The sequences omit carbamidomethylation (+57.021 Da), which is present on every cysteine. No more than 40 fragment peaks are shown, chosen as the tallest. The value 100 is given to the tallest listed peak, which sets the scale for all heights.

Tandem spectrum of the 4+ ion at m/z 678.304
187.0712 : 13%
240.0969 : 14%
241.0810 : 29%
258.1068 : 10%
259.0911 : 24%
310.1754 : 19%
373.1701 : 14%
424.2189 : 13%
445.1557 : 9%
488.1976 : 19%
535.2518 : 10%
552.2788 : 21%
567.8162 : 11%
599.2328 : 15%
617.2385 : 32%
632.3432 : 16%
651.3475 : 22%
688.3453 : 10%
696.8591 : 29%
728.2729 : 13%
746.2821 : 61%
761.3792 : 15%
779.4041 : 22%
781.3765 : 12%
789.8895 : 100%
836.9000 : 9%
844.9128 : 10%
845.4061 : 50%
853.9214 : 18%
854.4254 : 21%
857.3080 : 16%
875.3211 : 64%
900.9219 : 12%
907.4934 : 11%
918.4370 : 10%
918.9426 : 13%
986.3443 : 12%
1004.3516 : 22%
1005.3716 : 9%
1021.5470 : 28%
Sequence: KEDDEEEEQGEEEINKQVQNYK
How sure: 0.99
Matched intensity: 96%
Observed mass: 2709.187 Da
Fragment assignments:
187.0712,int(GE)
240.0969,int(EQ-H2O)
241.0810,int(EE-H2O)
258.1068,int(EQ)
259.0911,int(EE)
310.1754,y2
373.1701,b3
424.2189,y3
445.1557,int(GEEE)
488.1976,b4
535.2518,y4-NH3
552.2788,y4
567.8162,y9++
599.2328,b5-H2O
617.2385,b5
632.3432,y10++
651.3475,y5
688.3453,y11-NH3++
696.8591,y11++
728.2729,b6-H2O
746.2821,b6
761.3792,y12++
779.4041,y6
781.3765,y13-NH3++
789.8895,y13++
844.9128,y14-H2O++
845.4061,y14-NH3++
853.9214,y14++
854.4254,y14++ isotope
857.3080,b7-H2O
875.3211,b7
907.4934,y7
918.4370,y15++
918.9426,y15++ isotope
986.3443,b8-H2O
1004.3516,b8
1021.5470,y8

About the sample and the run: Digested with trypsin. Tandem mass spectra were obtained on Q Exactive HF by means of HCD fragmentation.